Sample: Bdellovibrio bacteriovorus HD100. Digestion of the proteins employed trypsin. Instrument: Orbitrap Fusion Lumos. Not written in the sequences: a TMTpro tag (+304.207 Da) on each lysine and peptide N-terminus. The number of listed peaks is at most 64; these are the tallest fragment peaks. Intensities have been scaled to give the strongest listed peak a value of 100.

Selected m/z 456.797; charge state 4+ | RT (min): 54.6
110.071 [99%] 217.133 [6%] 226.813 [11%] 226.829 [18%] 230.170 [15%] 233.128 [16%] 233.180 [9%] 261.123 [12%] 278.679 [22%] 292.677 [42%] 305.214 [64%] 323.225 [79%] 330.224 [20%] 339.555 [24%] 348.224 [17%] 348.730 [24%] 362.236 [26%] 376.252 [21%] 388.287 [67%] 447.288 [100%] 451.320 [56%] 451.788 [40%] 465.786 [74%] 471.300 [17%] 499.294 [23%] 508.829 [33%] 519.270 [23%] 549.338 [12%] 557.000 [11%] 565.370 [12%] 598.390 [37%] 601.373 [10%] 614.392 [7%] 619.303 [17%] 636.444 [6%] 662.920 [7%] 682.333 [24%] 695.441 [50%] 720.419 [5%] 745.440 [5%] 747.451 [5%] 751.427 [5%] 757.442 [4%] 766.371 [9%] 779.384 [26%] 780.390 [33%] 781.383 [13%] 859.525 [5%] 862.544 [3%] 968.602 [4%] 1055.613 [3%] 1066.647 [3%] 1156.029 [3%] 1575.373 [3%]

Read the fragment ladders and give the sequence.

The 4+ precursor ion, m/z 456.797, has neutral mass 1823.159 Da.

Take water plus a proton (19.018) as the start and read the y series from the C-terminus:
y1 451.320: +432.302 = K(+304.21)
y2 598.390: +147.070 = F
y3 695.441: +97.051 = P
How far from the last y ion to MH+? 1128.73 = a stretch that the mass alone does not identify

Beginning at a proton (1.007), read the b ions from the N-terminus:
b1 376.252: +375.245 = A with the terminal +304.21
b2 447.288: +71.036 = A

Given the precursor mass, the b ion at 447.288 and the y ion at 695.441 break bonds that are 682.44 apart: a stretch that the mass alone does not identify

So far the sequence reads AA<682.44>PFK, with masses in place of the unread parts.

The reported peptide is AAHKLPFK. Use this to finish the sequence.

HK(tmtpro)L weighs 682.445, for the gap of 682.44.
Calculated mass 1823.160 Da; observed 1823.159 Da.

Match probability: 0.99
Ions assigned: 110.071 [H immonium]; 292.677 [b3^2]; 305.214 [cleaved tag]; 339.555 [b4^3]; 348.224 [y3^2]; 376.252 [b1]; 447.288 [b2]; 451.320 [y1]; 508.829 [b4^2]; 565.370 [b5^2]; 598.390 [y2]; 695.441 [y3]